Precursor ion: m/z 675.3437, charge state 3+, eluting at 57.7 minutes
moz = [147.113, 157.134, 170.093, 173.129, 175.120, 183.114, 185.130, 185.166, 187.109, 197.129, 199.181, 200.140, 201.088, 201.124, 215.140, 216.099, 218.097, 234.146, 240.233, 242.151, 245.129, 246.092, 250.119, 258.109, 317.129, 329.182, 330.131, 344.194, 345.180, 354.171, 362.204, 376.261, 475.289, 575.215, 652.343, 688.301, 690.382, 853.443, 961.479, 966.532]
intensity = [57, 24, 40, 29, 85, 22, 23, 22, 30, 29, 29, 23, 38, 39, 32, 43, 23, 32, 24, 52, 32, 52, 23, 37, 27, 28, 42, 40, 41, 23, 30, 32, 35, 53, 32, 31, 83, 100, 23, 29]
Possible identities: {"NMAEEIIQEIYSQIQSK": "very high, 99%"}
PTMs: none
Monoisotopic mass: 2022.9932 Da
Mass error: +7.9 ppm
Matched intensity: 59%
Protein: transketolase (TKT, H0UT42)
Location: 234-250
Taxon: Cavia porcellus
Precursor neutral mass: 2023.009 Da
Residues whose order the peaks leave open: N1-M2, I7-E9, S12-Q13
Peak assignments: {"147.113": "y1", "201.088": "int. AE", "216.099": "int. SQ", "218.097": "a2", "234.146": "y2", "242.151": "int. IQ", "246.092": "b2", "258.109": "int. QE", "317.129": "b3", "329.182": "int. SQI", "330.131": "int. AEE", "344.194": "y3-H2O", "345.180": "y3-NH3", "362.204": "y3", "475.289": "y4", "575.215": "b5", "688.301": "b6", "690.382": "y6", "853.443": "y7", "966.532": "y8"}

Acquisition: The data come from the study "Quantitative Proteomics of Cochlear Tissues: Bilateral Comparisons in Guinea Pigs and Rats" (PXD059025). Species in the dataset: Rattus norvegicus and Cavia porcellus. Conditions of this sample: run type: fraction series; material: cochlea (whole tissue); health: healthy; extract: SDS-PAGE in-gel trypsin digest; fraction: gel slice 4. Digestion of the proteins employed trypsin. The fragmentation method was HCD, and the measurements were made on Q Exactive.